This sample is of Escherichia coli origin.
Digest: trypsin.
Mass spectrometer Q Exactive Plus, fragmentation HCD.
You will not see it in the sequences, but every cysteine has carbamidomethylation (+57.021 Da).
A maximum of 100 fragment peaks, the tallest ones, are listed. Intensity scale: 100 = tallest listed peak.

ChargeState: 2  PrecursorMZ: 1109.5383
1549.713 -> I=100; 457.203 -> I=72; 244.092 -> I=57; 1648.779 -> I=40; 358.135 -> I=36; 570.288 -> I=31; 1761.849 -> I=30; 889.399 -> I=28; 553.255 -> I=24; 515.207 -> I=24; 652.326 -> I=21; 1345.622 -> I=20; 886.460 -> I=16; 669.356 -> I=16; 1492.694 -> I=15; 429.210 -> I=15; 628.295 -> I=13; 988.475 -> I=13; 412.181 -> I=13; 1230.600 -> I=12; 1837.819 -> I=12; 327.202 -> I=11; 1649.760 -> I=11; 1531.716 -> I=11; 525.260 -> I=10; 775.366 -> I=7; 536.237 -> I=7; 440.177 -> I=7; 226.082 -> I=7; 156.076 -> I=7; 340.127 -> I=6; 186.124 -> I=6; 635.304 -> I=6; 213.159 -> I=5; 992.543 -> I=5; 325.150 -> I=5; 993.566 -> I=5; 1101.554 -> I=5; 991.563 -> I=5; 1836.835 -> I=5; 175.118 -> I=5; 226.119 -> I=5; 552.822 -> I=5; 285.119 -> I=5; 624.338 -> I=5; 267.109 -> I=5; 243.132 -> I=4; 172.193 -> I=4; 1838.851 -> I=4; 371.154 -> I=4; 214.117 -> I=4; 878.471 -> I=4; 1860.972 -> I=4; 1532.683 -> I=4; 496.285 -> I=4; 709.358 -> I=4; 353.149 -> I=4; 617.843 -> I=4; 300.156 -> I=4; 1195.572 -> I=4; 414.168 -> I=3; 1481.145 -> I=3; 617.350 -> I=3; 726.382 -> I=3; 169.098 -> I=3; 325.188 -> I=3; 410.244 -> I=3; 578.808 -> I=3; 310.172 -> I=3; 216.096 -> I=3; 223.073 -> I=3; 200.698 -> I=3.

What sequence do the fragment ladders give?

The 2+ precursor at m/z 1109.5383 corresponds to a neutral mass of 2217.062 Da.

In the y series, reading runs from the C-terminus and begins at water plus a proton (19.018):
y1 156.076: +137.058 = H
y2 285.119: +129.043 = E
y4 515.207: +230.088 = a gap (could be E + T, in either order)
y5 628.295: +113.088 = L/I
y6 775.366: +147.071 = F
y7 889.399: +114.033 = N
y9 1101.554: +212.155 = a gap (could be L/I + V, in either order)
y11 1345.622: +244.068 = a gap (could be D + E, in either order)
y12 1492.694: +147.072 = F
y13 1549.713: +57.019 = G
y14 1648.779: +99.066 = V
y15 1761.849: +113.070 = L/I
Subtract the last y ion from the whole peptide (MH+): 456.22 = a gap (residues unknown)

Series: b; read from: N-terminus; start: a proton (1.007):
b2 244.092: +243.085 = a gap (could be D + Q, or E + N, or G + W, in either order)
b3 358.135: +114.043 = N
b4 457.203: +99.068 = V
b5 570.288: +113.085 = L/I
b6 669.356: +99.068 = V
b7 726.382: +57.026 = G
b9 988.475: +262.093 = a gap (could be D + F, or M + M, in either order)
b11 1230.600: +242.125 = a gap (could be E + L/I, or K + N, in either order)

From b 988.475, y 1345.622 and the neutral mass: 115.02 = D
From b 988.475, y 1101.554 and the neutral mass: 129.05 = E
From b 1230.600, y 1101.554 and the neutral mass: 113.08 = L/I
From b 1230.600, y 889.399 and the neutral mass: 99.08 = V

Combined: [243.085 Da]NVLVGFDELVNFL[230.088 Da]EH. These steps give only the mass of each gap. L = Leu or Ile.

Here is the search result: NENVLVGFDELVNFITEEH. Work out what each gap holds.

Gap 243.085 -> NE (243.086)
Gap 230.088 -> TE (230.090)
Calculated mass 2217.059 Da; observed 2217.062 Da.

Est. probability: 99%
Explained peaks:
156.08 y1
186.12 NV-28 internal
213.16 VL internal
214.12 NV internal
216.10 a2
226.08 b2-18
243.13 EL internal
244.09 b2
267.11 y2-18
285.12 y2
327.20 NVL internal
340.13 b3-18
358.14 b3
429.21 a4
440.18 b4-17
457.20 b4
515.21 y4
553.26 b5-17
570.29 b5
628.30 y5
652.33 b6-17
669.36 b6
709.36 b7-17
726.38 b7
775.37 y6
889.40 y7
988.48 b9
1101.55 y9
1230.60 b11
1345.62 y11
1492.69 y12
1531.72 y13-18
1532.68 y13-17
1549.71 y13
1648.78 y14
1761.85 y15